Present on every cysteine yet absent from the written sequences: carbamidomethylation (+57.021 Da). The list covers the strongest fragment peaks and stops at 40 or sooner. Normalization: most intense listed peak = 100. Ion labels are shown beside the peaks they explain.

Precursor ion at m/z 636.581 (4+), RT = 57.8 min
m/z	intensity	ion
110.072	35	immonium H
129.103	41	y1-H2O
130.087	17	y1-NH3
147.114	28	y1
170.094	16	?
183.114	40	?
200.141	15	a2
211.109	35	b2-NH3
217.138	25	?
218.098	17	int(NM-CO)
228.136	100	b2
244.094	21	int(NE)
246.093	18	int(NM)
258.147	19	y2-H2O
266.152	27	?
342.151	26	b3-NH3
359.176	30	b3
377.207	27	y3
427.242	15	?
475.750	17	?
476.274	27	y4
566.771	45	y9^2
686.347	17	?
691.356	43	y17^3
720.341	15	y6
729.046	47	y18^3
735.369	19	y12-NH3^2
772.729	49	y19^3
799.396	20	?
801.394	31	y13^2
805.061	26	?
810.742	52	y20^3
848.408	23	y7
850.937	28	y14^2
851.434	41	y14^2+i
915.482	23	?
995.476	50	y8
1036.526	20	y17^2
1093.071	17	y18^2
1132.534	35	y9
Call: LNMLNEKVDQLLHFQEDVTEK
Posterior probability: 0.99
Modified residues: none | Chemical formula: C111H179N29O37S | Explained intensity: 81% | Bonds covered: 13 of 20 | Protein match: Myosin light chain kinase 3 (MYLK3, Q32MK0) | Protein's organism: Homo sapiens | Order not shown by the fragments: N5-K7, D9-L12, E16-D17, T19-E20

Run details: The sample originates from Homo sapiens. The digestion used trypsin. Acquired with HCD fragmentation.